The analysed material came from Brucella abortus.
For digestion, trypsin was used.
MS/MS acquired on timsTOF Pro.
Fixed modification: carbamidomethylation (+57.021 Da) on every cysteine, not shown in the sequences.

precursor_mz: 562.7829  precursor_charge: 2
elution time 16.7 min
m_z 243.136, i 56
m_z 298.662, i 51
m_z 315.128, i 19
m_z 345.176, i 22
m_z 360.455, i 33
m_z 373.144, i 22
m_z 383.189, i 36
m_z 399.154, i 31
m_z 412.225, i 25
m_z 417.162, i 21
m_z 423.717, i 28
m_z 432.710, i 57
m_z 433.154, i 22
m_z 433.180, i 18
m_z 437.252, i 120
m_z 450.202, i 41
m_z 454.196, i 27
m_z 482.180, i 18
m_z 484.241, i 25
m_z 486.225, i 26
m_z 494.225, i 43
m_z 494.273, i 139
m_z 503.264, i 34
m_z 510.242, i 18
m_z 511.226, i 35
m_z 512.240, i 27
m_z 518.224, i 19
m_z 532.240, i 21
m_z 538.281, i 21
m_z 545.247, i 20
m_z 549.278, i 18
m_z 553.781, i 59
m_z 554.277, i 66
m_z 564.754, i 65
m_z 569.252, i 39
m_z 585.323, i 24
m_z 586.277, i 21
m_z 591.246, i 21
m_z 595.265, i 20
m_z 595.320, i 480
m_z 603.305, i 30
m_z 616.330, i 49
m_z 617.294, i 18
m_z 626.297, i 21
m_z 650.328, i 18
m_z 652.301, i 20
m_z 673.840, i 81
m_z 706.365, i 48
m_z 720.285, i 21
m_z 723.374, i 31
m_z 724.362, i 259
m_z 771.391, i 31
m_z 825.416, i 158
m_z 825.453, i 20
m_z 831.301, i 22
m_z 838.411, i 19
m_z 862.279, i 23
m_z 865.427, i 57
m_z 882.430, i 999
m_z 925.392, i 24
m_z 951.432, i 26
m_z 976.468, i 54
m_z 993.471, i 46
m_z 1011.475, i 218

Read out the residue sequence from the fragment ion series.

Precursor: m/z 562.7829; charge: 2+; neutral mass: 1123.551 Da.

Series: y; read from: C-terminus; start: water plus a proton (19.018):
y 437.252: +418.234 = an unassigned stretch
y 494.273: +57.021 = G
y 595.320: +101.047 = T
y 724.362: +129.042 = E
y 825.416: +101.054 = T
y 882.430: +57.014 = G
y 1011.475: +129.045 = E
End of the y ladder to MH+: 113.08 = L/I

The steps fix LEGTETG[418.234 Da], where a mass stands for residues that they leave open. Mass does not tell L from I, so L stands for either.

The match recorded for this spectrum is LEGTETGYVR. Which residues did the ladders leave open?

Gap 418.234 -> YVR (418.233)
Calculated mass 1123.551 Da; observed 1123.551 Da.

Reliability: secure
Annotation:
mz,ion
243.136,b2
383.189,b4-H2O
417.162,internal EGTE
432.710,y8-H2O++
437.252,y3
494.273,y4
512.240,b5-H2O
553.781,precursor-H2O++
554.277,precursor-NH3++
595.320,y5
724.362,y6
825.416,y7
882.430,y8
993.471,y9-H2O
1011.475,y9
Probably co-isolated: VTSGMTGPYGR [z=2] - b4 345.176, y5 549.278, y6 650.328, b10 951.432